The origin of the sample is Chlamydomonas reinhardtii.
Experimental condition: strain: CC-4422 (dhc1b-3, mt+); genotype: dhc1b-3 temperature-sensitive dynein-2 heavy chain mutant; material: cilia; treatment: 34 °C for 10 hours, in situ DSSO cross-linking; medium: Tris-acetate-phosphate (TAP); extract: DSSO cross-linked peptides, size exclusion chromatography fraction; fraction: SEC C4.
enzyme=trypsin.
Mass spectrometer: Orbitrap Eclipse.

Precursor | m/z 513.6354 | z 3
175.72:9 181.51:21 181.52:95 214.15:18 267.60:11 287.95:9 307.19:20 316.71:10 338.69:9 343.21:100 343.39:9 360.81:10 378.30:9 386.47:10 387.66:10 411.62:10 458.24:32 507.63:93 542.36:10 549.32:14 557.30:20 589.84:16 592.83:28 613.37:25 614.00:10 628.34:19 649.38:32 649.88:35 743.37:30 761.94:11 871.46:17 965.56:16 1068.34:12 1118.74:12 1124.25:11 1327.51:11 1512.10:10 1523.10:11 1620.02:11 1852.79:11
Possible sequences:
1) QLLSLLKDAVDPAR	99%
Mods: none; Elemental formula: C68H119N19O21; Precursor error: +1.0 ppm; Bonds covered: 9 of 13; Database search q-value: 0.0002; Protein: SAC domain-containing protein (CHLRE_09g388750v5, A0A2K3DDN4); Residues: 117-130; Observed mass: 1537.884 Da
Fragment matches: a2 214.15 | y3 343.21 | y4 458.24 | parent-18^3+ 507.63 | y10^2+ 549.32 | y5 557.30 | b11-18^2+ 589.84 | y11^2+ 592.83 | y6 628.34 | y12^2+ 649.38 | y12^2+ 13C 649.88 | y7 743.37 | y8 871.46 | b9-17 965.56